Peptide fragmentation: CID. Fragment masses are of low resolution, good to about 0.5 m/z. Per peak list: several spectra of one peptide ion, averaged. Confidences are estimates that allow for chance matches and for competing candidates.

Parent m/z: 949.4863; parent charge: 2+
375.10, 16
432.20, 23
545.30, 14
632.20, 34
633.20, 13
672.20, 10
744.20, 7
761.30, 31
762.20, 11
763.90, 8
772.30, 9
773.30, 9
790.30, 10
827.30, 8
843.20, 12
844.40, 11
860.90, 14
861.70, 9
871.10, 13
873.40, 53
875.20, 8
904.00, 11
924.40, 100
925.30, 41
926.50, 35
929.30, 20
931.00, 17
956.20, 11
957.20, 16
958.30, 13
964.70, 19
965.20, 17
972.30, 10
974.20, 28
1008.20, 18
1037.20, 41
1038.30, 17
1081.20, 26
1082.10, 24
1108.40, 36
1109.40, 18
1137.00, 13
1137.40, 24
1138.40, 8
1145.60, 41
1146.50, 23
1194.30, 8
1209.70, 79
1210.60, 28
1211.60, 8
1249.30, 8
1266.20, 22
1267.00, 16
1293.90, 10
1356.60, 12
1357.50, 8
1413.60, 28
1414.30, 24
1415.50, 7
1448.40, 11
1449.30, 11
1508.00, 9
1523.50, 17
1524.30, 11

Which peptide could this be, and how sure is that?
AEVNAGFTAIYESIGSLR (0.99)

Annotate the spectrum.
924.40 = y8 | 1209.70 = y11 | 925.30 = y8+i | 1037.20 = y9 | 1108.40 = y10 | 632.20 = y6 | 761.30 = y7 | 1210.60 = y11+i | 974.20 = b10 | 1413.60 = y13 | 1137.40 = b11 | 432.20 = y4 | 1109.40 = y10+i | 1523.50 = b15 | 1038.30 = y9+i | 375.10 = y3 | 957.20 = b10-NH3 | 545.30 = y5 | 633.20 = y6+i | 843.20 = b9-H2O | 1356.60 = y12 | 956.20 = b10-H2O | 1524.30 = b15+i | 672.20 = b7-NH3 | 790.30 = b8 | 773.30 = b8-NH3 | 772.30 = b8-H2O | 1138.40 = b11+i | 1357.50 = y12+i | 1249.30 = b12-NH3 | 744.20 = y7-NH3

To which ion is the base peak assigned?
The ion at m/z 924.40 is y8, corresponding to the last 8 residues (YESIGSLR), charge 1+.